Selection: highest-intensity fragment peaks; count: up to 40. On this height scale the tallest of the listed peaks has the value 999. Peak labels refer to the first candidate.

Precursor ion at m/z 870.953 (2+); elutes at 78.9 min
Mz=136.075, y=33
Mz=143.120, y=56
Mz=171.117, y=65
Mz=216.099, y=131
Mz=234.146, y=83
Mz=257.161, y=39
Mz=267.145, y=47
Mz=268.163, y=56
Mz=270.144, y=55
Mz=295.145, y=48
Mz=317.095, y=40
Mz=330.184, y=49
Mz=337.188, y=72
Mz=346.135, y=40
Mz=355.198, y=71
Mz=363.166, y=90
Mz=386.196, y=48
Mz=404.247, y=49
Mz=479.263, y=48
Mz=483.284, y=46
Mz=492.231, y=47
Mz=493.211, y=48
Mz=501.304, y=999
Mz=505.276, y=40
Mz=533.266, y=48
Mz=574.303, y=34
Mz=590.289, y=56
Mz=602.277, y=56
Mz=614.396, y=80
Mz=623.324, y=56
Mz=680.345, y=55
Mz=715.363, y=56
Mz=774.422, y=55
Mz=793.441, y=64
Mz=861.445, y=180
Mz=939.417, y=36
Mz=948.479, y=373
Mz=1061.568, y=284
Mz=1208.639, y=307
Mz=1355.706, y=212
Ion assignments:
mz,ion
143.12,a2
216.10,int. SQ
234.15,y2
295.15,int. FF
355.20,int. PGIS
363.17,int. SQF
386.20,b4
404.25,y4
483.28,y5-H2O
501.30,y5
505.28,a5
533.27,b5
614.40,y6
680.35,b6
774.42,y7
861.45,y8
948.48,y9
1061.57,y10
1208.64,y11
1355.71,y12
Call: AVSQFFLSSC[Carbamidomethyl]IPGISK [99%]
Mods: carbamidomethylation on C10
Molecular formula: C79H125N19O23S
Share of listed intensity explained: 77%
Backbone bonds with an ion: 10 of 15
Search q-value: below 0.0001
Neutral mass: 1739.891 Da
Stretches of unproven order: A1-Q4, G13-I14, S15-K16

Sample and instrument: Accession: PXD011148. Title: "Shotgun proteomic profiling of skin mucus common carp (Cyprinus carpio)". The sample material stems from Cyprinus carpio. Experimental condition: material: skin mucus; treatment: Ichthyophthirius multifiliis exposure by cohabitation; time: 9 days post-exposure; group: exposed 9 days. The protease here was trypsin. These spectra were measured on TripleTOF 5600.